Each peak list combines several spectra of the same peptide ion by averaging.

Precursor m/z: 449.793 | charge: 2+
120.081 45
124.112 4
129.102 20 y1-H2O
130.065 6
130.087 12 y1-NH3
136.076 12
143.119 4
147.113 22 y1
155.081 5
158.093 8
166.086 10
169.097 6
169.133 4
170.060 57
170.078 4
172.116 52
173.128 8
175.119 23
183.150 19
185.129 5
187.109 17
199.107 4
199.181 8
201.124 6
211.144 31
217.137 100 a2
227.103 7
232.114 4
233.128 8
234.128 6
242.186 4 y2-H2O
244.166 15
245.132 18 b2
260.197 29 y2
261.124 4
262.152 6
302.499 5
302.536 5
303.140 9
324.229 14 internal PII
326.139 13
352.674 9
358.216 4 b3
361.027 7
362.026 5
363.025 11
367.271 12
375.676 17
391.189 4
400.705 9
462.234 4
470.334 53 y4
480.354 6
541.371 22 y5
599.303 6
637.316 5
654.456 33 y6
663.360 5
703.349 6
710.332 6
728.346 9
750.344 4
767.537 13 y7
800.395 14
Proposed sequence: MLLAPIIK
Probability: 99%
Chemical formula: C43H79N9O9S | Theoretical neutral mass: 897.5721 Da | Matched intensity: 38% | Protein's organism: Escherichia coli | Order not shown by the fragments: P5-I6

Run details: Taxonomy: Escherichia coli. Fragmentation mode: HCD.